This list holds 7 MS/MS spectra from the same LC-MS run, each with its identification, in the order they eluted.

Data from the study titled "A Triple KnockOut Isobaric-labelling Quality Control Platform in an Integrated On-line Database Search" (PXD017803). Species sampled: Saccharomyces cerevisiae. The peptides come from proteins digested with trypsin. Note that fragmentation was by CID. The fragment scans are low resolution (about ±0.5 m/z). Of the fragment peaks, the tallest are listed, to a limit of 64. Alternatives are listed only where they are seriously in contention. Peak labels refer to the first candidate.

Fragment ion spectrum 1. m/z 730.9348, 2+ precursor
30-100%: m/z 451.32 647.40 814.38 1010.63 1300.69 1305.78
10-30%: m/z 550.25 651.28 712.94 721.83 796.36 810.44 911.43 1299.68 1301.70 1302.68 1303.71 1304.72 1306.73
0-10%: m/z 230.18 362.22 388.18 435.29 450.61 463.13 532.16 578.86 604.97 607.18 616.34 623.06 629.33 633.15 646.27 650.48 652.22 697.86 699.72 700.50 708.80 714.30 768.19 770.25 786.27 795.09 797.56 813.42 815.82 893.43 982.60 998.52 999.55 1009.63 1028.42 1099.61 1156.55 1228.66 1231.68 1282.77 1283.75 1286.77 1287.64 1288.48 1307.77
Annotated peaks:
- 362.22: b1
- 451.32: y1
- 463.13: b2
- 550.25: b3 or y2
- 629.33: y3-H2O
- 633.15: b4-H2O
- 647.40: y3
- 651.28: b4
- 652.22: b4 iso1
- 721.83: precursor-H2O++
- 796.36: b5-H2O
- 810.44: y4
- 814.38: b5
- 911.43: b6 or y5
- 998.52: y6
- 999.55: y6 iso1
- 1010.63: b7
- 1099.61: y7
What it could be:
* [+304.2054]-GTSTYPVK[+304.2054] (confidence 0.99)

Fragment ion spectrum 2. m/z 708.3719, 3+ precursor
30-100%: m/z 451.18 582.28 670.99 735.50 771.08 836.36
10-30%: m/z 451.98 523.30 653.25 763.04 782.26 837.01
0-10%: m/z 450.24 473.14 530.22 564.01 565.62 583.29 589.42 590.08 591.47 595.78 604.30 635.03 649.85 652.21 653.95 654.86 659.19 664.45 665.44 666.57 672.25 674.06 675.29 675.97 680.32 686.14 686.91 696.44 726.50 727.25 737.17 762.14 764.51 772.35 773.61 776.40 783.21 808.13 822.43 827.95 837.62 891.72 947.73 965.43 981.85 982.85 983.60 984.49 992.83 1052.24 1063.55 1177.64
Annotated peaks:
- 451.18: y1
- 451.98: y1 iso1
- 523.30: b7-H2O++
- 530.22: y6++
- 582.28: y2
- 583.29: y2 iso1
- 653.25: y3
- 670.99: b9++
- 735.50: b10++
- 762.14: b11-H2O++
- 771.08: b11++
- 776.40: b4
- 782.26: y4
- 783.21: y4 iso1
- 836.36: b12++
- 1063.55: b7
- 1177.64: b8
What it could be:
* [+304.2054]-LQETDTANYEAMK[+304.2054] via the M+1 peak (confidence 0.99)

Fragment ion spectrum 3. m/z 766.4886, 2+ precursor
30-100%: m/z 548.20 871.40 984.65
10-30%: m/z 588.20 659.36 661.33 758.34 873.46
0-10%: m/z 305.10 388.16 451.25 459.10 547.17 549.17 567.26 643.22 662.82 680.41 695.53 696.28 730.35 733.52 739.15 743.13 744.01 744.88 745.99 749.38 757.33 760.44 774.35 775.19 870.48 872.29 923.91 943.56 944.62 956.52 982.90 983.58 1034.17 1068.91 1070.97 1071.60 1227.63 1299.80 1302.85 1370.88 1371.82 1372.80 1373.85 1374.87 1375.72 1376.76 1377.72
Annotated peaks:
- 388.16: y4++
- 451.25: y1
- 548.20: y2
- 549.17: y2 iso1
- 588.20: b3
- 659.36: b4
- 661.33: y3
- 730.35: a5
- 758.34: b5
- 774.35: y4
- 775.19: y4 iso1
- 871.40: b6
- 872.29: b6 iso1
- 873.46: y5
- 944.62: y6
- 956.52: a7
- 984.65: b7
What it could be:
* [+304.2054]-PGEAVIIPK[+304.2054] (confidence 0.99)

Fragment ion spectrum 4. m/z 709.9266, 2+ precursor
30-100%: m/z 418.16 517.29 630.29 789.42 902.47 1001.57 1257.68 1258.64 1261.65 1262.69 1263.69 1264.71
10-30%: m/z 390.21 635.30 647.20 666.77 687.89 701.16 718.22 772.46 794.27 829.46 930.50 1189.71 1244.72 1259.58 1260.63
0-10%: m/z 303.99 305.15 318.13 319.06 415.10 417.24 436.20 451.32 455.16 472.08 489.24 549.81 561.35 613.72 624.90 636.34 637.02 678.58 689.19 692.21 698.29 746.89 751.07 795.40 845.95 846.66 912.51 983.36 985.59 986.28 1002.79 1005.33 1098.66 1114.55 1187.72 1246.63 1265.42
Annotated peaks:
- 390.21: a1
- 418.16: b1
- 472.08: y3-NH3
- 489.24: y3 or a2
- 517.29: b2
- 630.29: b3
- 647.20: y5
- 718.22: y6
- 772.46: b5
- 789.42: y7
- 829.46: b6
- 902.47: y8
- 912.51: b7-H2O
- 930.50: b7
- 983.36: y9-H2O
- 1001.57: y9
- 1098.66: b8-H2O
- 1244.72: b9
What it could be:
* [+304.2054]-LVLAAGTWQR (confidence 0.99)

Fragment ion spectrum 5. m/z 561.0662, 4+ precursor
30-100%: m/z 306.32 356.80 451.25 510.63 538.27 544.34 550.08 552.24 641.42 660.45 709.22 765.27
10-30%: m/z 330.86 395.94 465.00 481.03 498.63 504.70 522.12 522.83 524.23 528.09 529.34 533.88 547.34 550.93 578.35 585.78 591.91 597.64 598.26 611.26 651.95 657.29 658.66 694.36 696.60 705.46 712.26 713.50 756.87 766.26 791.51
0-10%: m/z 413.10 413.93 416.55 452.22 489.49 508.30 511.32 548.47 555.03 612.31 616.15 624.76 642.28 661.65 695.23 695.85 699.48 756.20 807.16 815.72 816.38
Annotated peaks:
- 306.32: y2++
- 356.80: y3++
- 413.10: y4++
- 451.25: y1
- 452.22: y1 iso1
- 524.23: b7++
- 547.34: b2
- 548.47: b2 iso1
- 611.26: y2
- 612.31: y2 iso1
- 641.42: y9++
- 660.45: b3
- 694.36: y3-H2O
- 705.46: y10++
- 709.22: b11++
- 712.26: y3
- 765.27: b12++
- 791.51: y12++
- 816.38: b13++
What it could be:
* [+304.2054]-ELLN[+0.9840]GQSAQGLITC[+57.0215]K[+304.2054] (confidence 0.85)
* something else (confidence 0.15)

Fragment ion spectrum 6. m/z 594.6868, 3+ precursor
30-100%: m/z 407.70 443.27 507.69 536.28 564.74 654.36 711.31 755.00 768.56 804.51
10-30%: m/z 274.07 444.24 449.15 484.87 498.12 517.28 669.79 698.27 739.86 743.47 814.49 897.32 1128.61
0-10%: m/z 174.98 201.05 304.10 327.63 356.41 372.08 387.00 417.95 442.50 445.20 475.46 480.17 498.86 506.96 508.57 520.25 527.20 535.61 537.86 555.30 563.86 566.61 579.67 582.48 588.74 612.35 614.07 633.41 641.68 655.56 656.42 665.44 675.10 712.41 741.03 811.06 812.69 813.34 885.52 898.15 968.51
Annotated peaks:
- 174.98: y1
- 274.07: y2
- 327.63: y6++
- 356.41: y7++
- 407.70: b5++
- 443.27: b6++
- 444.24: y4
- 445.20: y4 iso1
- 449.15: y9++
- 484.87: y10++
- 498.86: b7-H2O++
- 507.69: b7++
- 517.28: b2
- 520.25: y11++
- 536.28: b8++
- 564.74: b9++
- 633.41: y13++
- 654.36: y6
- 669.79: b11++
- 698.27: b12++
- 711.31: y7
- 712.41: y7 iso1
- 743.47: b4
- 755.00: b13++
- 768.56: y8
- 804.51: b14++
- 814.49: b5
- 885.52: b6
- 897.32: y9
- 898.15: y9 iso1
- 968.51: y10
- 1128.61: b9
What it could be:
* [+304.2054]-IVPEAAEGGPIGLVR (confidence 0.99)

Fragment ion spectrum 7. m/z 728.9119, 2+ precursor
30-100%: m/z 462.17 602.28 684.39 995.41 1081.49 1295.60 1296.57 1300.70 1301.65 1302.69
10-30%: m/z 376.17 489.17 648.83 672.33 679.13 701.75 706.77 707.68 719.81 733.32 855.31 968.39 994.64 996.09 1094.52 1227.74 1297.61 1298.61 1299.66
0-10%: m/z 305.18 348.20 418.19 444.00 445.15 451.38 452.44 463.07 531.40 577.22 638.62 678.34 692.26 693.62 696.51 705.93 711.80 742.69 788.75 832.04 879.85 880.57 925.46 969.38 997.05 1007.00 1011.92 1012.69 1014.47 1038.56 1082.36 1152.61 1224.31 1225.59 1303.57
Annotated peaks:
- 348.20: a1
- 376.17: b1
- 445.15: y4-NH3
- 462.17: y4
- 463.07: y4 iso1
- 489.17: b2
- 577.22: y5
- 602.28: b3
- 719.81: precursor-H2O++
- 733.32: b4
- 855.31: y7
- 880.57: b5
- 968.39: y8
- 969.38: y8 iso1
- 995.41: b6
- 1081.49: y9
- 1082.36: y9 iso1
- 1094.52: b7
What it could be:
* [+304.2054]-AIIMFDVTSR (confidence 0.99)